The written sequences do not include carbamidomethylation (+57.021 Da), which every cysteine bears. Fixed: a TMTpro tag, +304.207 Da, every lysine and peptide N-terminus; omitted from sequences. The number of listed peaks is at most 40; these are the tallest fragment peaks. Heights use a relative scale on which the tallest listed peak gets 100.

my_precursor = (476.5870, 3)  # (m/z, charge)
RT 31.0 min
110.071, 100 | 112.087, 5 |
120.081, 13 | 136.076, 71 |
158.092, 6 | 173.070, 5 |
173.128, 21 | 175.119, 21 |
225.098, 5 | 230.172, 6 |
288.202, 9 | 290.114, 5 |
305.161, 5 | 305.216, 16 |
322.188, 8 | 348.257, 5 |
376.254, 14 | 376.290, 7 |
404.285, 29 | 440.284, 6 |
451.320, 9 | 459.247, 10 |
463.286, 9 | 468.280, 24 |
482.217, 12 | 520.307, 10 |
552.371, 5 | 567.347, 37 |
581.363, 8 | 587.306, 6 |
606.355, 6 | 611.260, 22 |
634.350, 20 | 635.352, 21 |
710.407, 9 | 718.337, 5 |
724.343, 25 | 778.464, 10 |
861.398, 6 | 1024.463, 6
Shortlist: {"VYHIECFR": 0.99}
Modified residues: only the fixed ones; Molecular formula: C59[13C]7H99N15[15N]2O16S; Share of listed intensity explained: 63%; Precursor neutral mass: 1426.739 Da
Explained peaks: 110.071 is Imm-H, 112.087 is Imm-R-17, 120.081 is Imm-F, 136.076 is Imm-Y, 158.092 is y1-17, 175.119 is y1, 305.161 is y2-17, 305.216 is tag ion, 322.188 is y2, 376.290 is a1, 404.285 is b1, 482.217 is y3, 567.347 is b2, 611.260 is y4, 724.343 is y5, 861.398 is y6, 1024.463 is y7

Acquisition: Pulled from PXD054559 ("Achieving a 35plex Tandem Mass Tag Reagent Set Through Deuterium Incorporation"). Sample: Homo sapiens. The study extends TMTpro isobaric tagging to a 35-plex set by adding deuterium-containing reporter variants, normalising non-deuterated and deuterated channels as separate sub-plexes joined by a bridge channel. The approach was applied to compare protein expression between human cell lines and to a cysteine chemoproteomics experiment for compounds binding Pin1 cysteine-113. The protease used was trypsin. Fragmentation by HCD.